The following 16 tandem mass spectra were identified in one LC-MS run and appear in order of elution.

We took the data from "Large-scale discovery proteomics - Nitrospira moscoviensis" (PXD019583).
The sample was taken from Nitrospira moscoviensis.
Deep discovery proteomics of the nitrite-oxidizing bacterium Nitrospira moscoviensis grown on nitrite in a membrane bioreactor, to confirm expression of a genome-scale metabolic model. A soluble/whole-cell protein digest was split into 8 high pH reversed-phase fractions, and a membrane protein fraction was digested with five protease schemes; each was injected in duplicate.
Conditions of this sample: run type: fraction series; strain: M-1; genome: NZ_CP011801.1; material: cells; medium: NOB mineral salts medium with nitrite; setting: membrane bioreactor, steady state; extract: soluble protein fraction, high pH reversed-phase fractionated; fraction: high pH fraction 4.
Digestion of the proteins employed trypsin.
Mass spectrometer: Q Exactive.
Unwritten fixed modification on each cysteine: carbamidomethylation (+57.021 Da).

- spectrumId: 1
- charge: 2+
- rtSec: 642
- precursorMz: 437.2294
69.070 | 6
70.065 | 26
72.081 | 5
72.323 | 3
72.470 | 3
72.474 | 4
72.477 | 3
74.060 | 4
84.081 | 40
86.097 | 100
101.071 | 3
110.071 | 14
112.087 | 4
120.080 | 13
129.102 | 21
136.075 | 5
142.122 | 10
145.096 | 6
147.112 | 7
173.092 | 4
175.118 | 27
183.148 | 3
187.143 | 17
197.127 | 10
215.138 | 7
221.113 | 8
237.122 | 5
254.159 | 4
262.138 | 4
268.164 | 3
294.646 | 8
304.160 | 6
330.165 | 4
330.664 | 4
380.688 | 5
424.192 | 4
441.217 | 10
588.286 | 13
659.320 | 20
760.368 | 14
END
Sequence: ITAFHER 99%
Calculated mass: 872.4505 Da; Error: -7.1 ppm; Share of listed intensity explained: 64%; Protein match: Histidinol dehydrogenase (hisD, A0A0K2G8J1); Order taken from the database: none
Explained peaks: 74.060 [T immonium]; 86.097 [L/I immonium]; 110.071 [H immonium]; 112.087 [R-NH3 immonium]; 120.080 [F immonium]; 145.096 [int TA-CO]; 173.092 [int TA]; 175.118 [y1]; 187.143 [a2]; 197.127 [b2-H2O]; 215.138 [b2]; 268.164 [b3-H2O]; 294.646 [y4^2]; 304.160 [y2]; 330.165 [y5^2]; 380.688 [y6^2]; 424.192 [y3-NH3]; 441.217 [y3]; 588.286 [y4]; 659.320 [y5]; 760.368 [y6]

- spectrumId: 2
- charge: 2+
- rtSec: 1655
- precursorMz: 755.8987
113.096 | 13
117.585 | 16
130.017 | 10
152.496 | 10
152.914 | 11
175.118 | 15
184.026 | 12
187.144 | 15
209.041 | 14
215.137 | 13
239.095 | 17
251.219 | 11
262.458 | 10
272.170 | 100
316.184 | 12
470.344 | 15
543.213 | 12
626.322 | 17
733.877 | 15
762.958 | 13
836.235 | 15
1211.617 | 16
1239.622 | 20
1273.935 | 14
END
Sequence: TLTVNEARPQEPR 90%
Calculated mass: 1509.7900 Da; Error: -4.7 ppm; Share of listed intensity explained: 46%; Order taken from the database: T1-L2, V4-R8, P9-E11
Explained peaks: 175.118 [y1]; 187.144 [a2]; 215.137 [b2]; 272.170 [y2]; 316.184 [b3]; 626.322 [y5]; 1239.622 [b11]

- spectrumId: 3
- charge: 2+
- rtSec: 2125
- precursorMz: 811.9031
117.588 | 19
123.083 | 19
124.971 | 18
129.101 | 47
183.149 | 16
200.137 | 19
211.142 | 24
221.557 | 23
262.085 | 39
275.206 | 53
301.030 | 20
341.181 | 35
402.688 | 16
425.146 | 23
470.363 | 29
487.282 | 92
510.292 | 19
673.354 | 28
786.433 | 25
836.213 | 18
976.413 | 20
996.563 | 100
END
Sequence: TTM(ox)NYPIIADPDKK 90%
Calculated mass: 1621.8022 Da; Error: -6.5 ppm; Share of listed intensity explained: 71%; Protein match: Peroxiredoxin (bcp3, A0A0K2GCR5); Order taken from the database: T1-Y5, P6-I7, A9-D10, P11-D12
Explained peaks: 129.101 [y1-H2O]; 183.149 [int PI-CO]; 211.142 [int PI]; 262.085 [int M(ox)N]; 275.206 [y2]; 341.181 [int PDK]; 425.146 [int M(ox)NY]; 487.282 [y4]; 510.292 [int PIIAD]; 673.354 [y6]; 786.433 [y7]; 996.563 [y9]

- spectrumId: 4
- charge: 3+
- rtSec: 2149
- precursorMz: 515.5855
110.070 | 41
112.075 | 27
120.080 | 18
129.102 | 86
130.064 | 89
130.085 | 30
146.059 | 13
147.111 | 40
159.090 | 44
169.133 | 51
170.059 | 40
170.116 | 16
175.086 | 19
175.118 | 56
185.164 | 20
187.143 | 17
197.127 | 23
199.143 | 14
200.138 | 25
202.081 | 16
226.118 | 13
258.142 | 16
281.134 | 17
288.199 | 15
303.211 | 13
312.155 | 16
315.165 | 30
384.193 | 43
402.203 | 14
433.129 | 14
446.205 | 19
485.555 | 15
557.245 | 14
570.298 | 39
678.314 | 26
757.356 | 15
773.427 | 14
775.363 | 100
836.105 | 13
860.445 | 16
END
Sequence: NSLMQPVPSGSSQGR 90%
Calculated mass: 1543.7413 Da; Error: -4.3 ppm; Share of listed intensity explained: 23%; Protein match: Uncharacterized protein (NITMOv2_1370, A0A0K2GB31); Order taken from the database: N1-S2, Q5-V7, S9-G14
Explained peaks: 175.118 [y1]; 202.081 [b2]; 315.165 [b3]; 446.205 [b4]; 678.314 [y7]; 757.356 [y8-H2O]; 775.363 [y8]

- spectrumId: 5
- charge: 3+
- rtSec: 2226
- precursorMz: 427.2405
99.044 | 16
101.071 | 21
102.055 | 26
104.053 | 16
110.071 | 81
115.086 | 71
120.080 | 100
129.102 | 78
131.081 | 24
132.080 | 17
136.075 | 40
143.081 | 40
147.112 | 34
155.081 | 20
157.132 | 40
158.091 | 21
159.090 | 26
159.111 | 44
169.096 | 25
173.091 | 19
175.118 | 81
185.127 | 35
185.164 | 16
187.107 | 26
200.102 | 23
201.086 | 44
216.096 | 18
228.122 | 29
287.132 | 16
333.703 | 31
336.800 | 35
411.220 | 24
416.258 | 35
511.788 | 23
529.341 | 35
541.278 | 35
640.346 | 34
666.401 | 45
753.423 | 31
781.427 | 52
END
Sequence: VSAGAIDHIAVAR 99%
Calculated mass: 1278.7044 Da; Error: -3.7 ppm; Share of listed intensity explained: 39%; Protein match: Putative TrmH family tRNA/rRNA methyltransferase YacO (yacO, A0A0K2GJM8); Order taken from the database: V1-S2, G4-I6, A10-A12
Explained peaks: 110.071 [H immonium]; 158.091 [y1-NH3]; 159.111 [a2]; 169.096 [b2-H2O]; 175.118 [y1]; 187.107 [b2]; 200.102 [int AGA]; 216.096 [int SAG]; 287.132 [int SAGA]; 333.703 [y6^2]; 416.258 [y4]; 511.788 [y10^2]; 529.341 [y5]; 666.401 [y6]; 781.427 [y7]

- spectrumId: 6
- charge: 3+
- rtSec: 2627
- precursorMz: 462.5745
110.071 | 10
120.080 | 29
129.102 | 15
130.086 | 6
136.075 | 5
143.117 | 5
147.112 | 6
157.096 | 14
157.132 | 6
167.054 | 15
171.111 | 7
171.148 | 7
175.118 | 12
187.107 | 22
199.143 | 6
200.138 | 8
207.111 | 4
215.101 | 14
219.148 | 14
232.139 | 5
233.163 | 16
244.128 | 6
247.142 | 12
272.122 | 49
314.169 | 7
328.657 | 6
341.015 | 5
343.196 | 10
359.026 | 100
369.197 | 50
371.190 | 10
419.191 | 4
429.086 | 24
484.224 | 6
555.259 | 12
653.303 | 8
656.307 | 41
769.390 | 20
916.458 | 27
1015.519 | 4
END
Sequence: VGDVVFITADHGR 99%
Calculated mass: 1384.7099 Da; Error: -5.9 ppm; Share of listed intensity explained: 65%; Protein match: Phosphopentomutase (NITMOv2_2483, A0A0K2GD63); Order taken from the database: V1-G2
Explained peaks: 110.071 [H immonium]; 120.080 [F immonium]; 129.102 [a2]; 157.096 [b2]; 171.148 [int VV-CO]; 175.118 [y1]; 187.107 [int DV-CO]; 199.143 [int VV]; 215.101 [int DV]; 219.148 [int VF-CO]; 232.139 [y2]; 244.128 [a3]; 247.142 [int VF]; 272.122 [b3]; 314.169 [int DVV]; 328.657 [y6^2]; 343.196 [a4]; 369.197 [y3]; 371.190 [b4]; 484.224 [y4]; 555.259 [y5]; 656.307 [y6]; 769.390 [y7]; 916.458 [y8]; 1015.519 [y9]

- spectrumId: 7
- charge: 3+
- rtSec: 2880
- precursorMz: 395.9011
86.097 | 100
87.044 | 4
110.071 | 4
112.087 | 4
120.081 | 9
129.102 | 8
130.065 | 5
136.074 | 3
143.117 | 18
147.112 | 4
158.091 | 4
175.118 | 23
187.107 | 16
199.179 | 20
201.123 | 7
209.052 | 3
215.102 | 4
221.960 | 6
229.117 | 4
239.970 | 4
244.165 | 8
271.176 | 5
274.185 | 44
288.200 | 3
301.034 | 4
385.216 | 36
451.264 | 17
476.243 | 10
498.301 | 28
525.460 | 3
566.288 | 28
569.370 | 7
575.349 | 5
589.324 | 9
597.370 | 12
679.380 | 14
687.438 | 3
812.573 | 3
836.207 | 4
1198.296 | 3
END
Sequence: RIDLVISDVR 99%
Calculated mass: 1184.6877 Da; Error: -5.3 ppm; Share of listed intensity explained: 62%; Protein match: Sigma54 dependent transcriptional regulator (NITMOv2_4539, A0A0K2GIZ2); Order taken from the database: R1-D3, S7-D8
Explained peaks: 86.097 [L/I immonium]; 112.087 [R-NH3 immonium]; 158.091 [y1-NH3]; 175.118 [y1]; 187.107 [int DV-CO]; 201.123 [int IS]; 215.102 [int DV]; 229.117 [int ID]; 274.185 [y2]; 385.216 [b3]; 476.243 [y4]; 498.301 [b4]; 569.370 [a5]; 589.324 [y5]; 597.370 [b5]

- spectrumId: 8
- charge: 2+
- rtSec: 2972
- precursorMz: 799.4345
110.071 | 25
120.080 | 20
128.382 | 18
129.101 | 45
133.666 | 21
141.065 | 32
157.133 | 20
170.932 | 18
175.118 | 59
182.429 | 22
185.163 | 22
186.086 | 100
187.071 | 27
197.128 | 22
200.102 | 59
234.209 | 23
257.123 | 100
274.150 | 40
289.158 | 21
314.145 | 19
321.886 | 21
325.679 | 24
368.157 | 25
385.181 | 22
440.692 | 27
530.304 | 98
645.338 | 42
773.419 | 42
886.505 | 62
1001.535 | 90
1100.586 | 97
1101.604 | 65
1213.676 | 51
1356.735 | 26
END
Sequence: ANAQLVDIKDQLNR 99%
Calculated mass: 1596.8584 Da; Error: -2.5 ppm; Share of listed intensity explained: 63%; Protein match: histidine kinase (NITMOv2_1163, A0A0K2G9Q6); Order taken from the database: A1-N2, Q11-L12
Explained peaks: 175.118 [y1]; 186.086 [b2]; 200.102 [int AQ]; 257.123 [b3]; 289.158 [y2]; 314.145 [int NAQ]; 368.157 [b4-NH3]; 385.181 [b4]; 530.304 [y4]; 645.338 [y5]; 773.419 [y6]; 886.505 [y7]; 1001.535 [y8]; 1100.586 [y9]; 1213.676 [y10]

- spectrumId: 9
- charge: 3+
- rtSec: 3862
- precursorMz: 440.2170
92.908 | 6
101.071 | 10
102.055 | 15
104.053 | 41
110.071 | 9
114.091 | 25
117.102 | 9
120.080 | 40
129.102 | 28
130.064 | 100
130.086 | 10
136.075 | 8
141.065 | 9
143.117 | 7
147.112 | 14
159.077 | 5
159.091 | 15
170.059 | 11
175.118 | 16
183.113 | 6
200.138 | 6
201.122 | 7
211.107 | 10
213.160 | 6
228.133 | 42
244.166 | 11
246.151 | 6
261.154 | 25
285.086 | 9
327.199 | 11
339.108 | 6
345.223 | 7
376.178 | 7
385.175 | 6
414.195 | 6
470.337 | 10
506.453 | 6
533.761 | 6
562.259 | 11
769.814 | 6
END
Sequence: VQVIDAMWDNK 99%
Calculated mass: 1317.6387 Da; Error: -7.2 ppm; Share of listed intensity explained: 39%; Protein match: YokE-like PH domain-containing protein (NITMOv2_0928, A0A0K2G9U2); Order taken from the database: V1-Q2, I4-M7
Explained peaks: 101.071 [Q immonium]; 104.053 [M immonium]; 129.102 [y1-H2O]; 130.086 [y1-NH3]; 147.112 [y1]; 159.091 [W immonium]; 200.138 [a2]; 211.107 [b2-NH3]; 228.133 [b2]; 261.154 [y2]; 327.199 [b3]; 376.178 [y3]; 562.259 [y4]

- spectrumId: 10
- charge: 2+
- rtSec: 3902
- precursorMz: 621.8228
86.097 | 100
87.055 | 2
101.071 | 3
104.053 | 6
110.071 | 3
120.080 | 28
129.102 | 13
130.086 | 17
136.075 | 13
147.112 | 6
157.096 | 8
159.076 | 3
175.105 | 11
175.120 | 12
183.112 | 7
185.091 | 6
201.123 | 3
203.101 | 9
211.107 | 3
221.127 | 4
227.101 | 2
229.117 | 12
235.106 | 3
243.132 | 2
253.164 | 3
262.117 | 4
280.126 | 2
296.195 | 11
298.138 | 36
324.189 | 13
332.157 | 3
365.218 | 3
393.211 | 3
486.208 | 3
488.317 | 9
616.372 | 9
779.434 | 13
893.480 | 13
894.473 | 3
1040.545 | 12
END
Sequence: TTFNYQSLIR 99%
Calculated mass: 1241.6404 Da; Error: -7.5 ppm; Share of listed intensity explained: 62%; Protein match: Adenine phosphoribosyltransferase (apt, A0A0K2G9E4); Order taken from the database: S7-I9
Explained peaks: 86.097 [L/I immonium]; 87.055 [N immonium]; 101.071 [Q immonium]; 120.080 [F immonium]; 136.075 [Y immonium]; 175.105 [a2]; 175.120 [y1]; 183.112 [int SL-H2O]; 185.091 [b2-H2O]; 201.123 [int SL]; 203.101 [b2]; 262.117 [int FN]; 332.157 [b3-H2O]; 488.317 [y4]; 616.372 [y5]; 779.434 [y6]; 893.480 [y7]; 1040.545 [y8]

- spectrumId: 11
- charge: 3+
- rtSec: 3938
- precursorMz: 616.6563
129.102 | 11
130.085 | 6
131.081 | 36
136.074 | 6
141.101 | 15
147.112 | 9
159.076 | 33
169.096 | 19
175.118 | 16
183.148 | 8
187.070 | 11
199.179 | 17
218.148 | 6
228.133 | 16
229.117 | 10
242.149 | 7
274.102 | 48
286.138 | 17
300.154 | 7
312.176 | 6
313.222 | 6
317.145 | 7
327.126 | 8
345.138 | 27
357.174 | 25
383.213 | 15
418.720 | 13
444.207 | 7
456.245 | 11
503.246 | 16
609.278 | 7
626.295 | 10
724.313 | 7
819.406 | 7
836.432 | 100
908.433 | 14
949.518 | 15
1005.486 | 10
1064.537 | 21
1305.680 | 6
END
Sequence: SADAVVGAIDIPIQDAHR 99%
Calculated mass: 1846.9537 Da; Error: -3.6 ppm; Share of listed intensity explained: 74%; Protein match: Glucose-1-phosphate adenylyltransferase (glgC1, A0A0K2GD78); Order taken from the database: S1-A2, G7-I9, P12-I13, Q14-D15
Explained peaks: 131.081 [a2]; 159.076 [b2]; 175.118 [y1]; 187.070 [int AD]; 228.133 [int VGA]; 229.117 [int ID]; 242.149 [int IQ]; 274.102 [b3]; 286.138 [int DAV]; 300.154 [int AID]; 312.176 [y2]; 317.145 [a4]; 327.126 [b4-H2O]; 345.138 [b4]; 357.174 [int IQD]; 383.213 [y3]; 418.720 [y7^2]; 444.207 [b5]; 626.295 [y5]; 819.406 [y7-NH3]; 836.432 [y7]; 949.518 [y8]; 1064.537 [y9]; 1305.680 [y12]

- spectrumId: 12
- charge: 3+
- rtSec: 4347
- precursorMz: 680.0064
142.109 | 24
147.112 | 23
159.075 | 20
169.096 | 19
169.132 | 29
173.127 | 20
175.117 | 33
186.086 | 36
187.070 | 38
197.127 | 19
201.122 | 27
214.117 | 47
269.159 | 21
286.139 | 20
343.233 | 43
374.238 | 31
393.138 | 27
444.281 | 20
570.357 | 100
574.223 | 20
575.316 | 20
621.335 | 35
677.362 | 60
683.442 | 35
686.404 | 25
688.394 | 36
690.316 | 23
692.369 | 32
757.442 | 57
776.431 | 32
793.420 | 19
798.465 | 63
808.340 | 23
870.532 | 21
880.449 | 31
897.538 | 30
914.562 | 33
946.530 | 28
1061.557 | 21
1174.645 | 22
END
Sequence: GSFKGESDFGEVDLPVGGLK 90%
Calculated mass: 2037.0055 Da; Error: -4.0 ppm; Share of listed intensity explained: 29%; Protein match: Uncharacterized protein (NITMOv2_0909, A0A0K2G8Q7); Order taken from the database: G1-D8, F9-E11, P15-V16, G17-L19
Explained peaks: 147.112 [y1]; 214.117 [int VGG]; 286.139 [int GEV]; 374.238 [y4]; 570.357 [y6]; 683.442 [y7]; 798.465 [y8]; 808.340 [b8]; 897.538 [y9]

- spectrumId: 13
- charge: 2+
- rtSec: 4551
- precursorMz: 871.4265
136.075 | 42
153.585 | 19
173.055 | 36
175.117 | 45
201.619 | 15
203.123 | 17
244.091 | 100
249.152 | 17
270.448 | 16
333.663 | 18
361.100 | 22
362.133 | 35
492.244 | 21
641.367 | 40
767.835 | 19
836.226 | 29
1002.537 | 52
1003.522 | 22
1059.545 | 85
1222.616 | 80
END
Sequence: DGALYYGPYTPANALR 90%
Calculated mass: 1740.8471 Da; Error: -5.0 ppm; Share of listed intensity explained: 66%; Protein match: UvrABC system protein C (uvrC, A0A0K2G7N2); Order taken from the database: D1-G2, L4-Y5, P8-T10, P11-L15
Explained peaks: 136.075 [Y immonium]; 173.055 [b2]; 175.117 [y1]; 244.091 [b3]; 641.367 [y6]; 1002.537 [y9]; 1059.545 [y10]; 1222.616 [y11]

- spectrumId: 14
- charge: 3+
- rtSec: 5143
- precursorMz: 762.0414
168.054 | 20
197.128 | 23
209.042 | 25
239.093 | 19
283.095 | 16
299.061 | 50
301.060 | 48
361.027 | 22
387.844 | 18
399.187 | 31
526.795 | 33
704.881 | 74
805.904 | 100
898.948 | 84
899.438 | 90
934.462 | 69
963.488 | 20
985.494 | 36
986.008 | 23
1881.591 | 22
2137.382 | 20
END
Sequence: SDITAWSDLQDLEEGRPVPR 90%
Calculated mass: 2283.1131 Da; Error: -4.7 ppm; Share of listed intensity explained: 49%; Protein match: DUF5069 domain-containing protein (NITMOv2_2389, A0A0K2GD62); Order taken from the database: S1-T4, S7-D8, L9-D11, L12-R20
Explained peaks: 197.128 [int PV]; 399.187 [b4-H2O]; 526.795 [y9^2]; 704.881 [y12^2]; 805.904 [y14^2]; 898.948 [y15^2]; 934.462 [y16^2]

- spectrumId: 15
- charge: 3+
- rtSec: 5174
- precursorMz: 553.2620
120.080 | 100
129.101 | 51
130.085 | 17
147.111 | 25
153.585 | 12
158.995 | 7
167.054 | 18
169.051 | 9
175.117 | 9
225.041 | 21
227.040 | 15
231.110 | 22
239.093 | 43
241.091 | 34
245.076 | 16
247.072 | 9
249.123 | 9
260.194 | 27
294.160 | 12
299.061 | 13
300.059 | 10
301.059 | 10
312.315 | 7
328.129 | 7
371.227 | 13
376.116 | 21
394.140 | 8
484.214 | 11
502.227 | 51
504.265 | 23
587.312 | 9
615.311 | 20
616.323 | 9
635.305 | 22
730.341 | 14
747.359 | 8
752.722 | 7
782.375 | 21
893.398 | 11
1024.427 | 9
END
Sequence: EFKDIDQFMDELK 90%
Calculated mass: 1656.7705 Da; Error: -3.8 ppm; Share of listed intensity explained: 60%; Protein match: Transcriptional repressor NrdR (nrdR, A0A0K2G6T1); Order taken from the database: E1-Q7, D10-E11
Explained peaks: 120.080 [F immonium]; 129.101 [y1-H2O]; 130.085 [y1-NH3]; 147.111 [y1]; 245.076 [int DE]; 247.072 [int MD]; 249.123 [a2]; 260.194 [y2]; 371.227 [y3-H2O]; 376.116 [int MDE]; 394.140 [int FMD]; 502.227 [b4-H2O]; 504.265 [y4]; 615.311 [b5-H2O]; 635.305 [y5]; 730.341 [b6-H2O]; 782.375 [y6]; 893.398 [y7-NH3]

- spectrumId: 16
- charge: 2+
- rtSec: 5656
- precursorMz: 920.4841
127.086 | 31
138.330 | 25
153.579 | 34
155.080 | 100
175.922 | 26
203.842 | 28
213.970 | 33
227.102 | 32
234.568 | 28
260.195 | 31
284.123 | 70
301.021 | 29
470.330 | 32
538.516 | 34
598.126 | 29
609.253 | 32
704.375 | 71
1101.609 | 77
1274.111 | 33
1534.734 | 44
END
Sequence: GPELDNIGNLLTVDEIK 90%
Calculated mass: 1838.9626 Da; Error: -4.8 ppm; Share of listed intensity explained: 54%; Protein match: Putative Monoheme cytochrome c (NITMOv2_0733, A0A0K2G8I5); Order taken from the database: G1-P2, L4-I7, G8-L11, T12-E15, I16-K17
Explained peaks: 127.086 [a2]; 155.080 [b2]; 227.102 [int PE]; 260.195 [y2]; 284.123 [b3]; 609.253 [b6-NH3]; 704.375 [y6]; 1101.609 [y10]